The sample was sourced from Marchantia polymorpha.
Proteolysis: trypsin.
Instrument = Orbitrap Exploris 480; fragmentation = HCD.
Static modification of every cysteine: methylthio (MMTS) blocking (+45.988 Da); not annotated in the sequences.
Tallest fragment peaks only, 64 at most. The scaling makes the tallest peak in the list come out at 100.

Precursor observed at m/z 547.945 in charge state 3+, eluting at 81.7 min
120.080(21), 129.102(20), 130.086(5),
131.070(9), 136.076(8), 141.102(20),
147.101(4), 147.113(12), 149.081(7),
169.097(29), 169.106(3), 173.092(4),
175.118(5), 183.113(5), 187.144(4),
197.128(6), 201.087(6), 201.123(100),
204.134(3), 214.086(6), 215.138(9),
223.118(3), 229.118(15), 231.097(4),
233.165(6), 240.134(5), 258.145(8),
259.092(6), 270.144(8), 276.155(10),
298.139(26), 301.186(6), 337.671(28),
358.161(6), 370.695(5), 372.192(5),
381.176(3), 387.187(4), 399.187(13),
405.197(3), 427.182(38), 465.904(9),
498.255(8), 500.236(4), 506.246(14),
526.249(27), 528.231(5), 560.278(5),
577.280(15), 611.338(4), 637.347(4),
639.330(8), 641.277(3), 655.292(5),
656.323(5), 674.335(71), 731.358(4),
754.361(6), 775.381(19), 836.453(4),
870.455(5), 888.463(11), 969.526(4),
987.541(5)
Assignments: 129.102 y1-H2O; 130.086 y1-NH3; 141.102 internal-PA-CO; 147.113 y1; 169.097 internal-PA; 173.092 internal-AT; 187.144 internal-LT-CO; 197.128 internal-LT-H2O; 201.087 internal-AE; 201.123 a2; 215.138 internal-LT; 229.118 b2; 231.097 internal-TE; 258.145 y2-H2O; 259.092 internal-EE; 270.144 internal-TPA; 276.155 y2; 298.139 internal-PAE; 337.671 y6^2; 358.161 internal-EEV; 387.187 y3-H2O; 399.187 internal-PATE; 405.197 y3; 427.182 internal-PAEE; 498.255 a5; 506.246 y4; 526.249 b5; 528.231 internal-PATEE; 577.280 y5; 639.330 internal-PAEEVL; 655.292 b6; 656.323 y6-H2O; 674.335 y6; 754.361 b7; 775.381 y7; 870.455 y8-H2O; 888.463 y8; 969.526 y9-H2O; 987.541 y9
Rank 1: DLPAEEVLTPATEEK, almost certain
Theoretical neutral mass: 1640.8145 Da
Bond coverage: 11 of 14
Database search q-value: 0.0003
From protein: Uncharacterized protein (MARPO_0081s0068, A0A2R6WKH0)
Protein positions: 6790-6804
Species: Marchantia polymorpha
Measured neutral mass: 1640.813 Da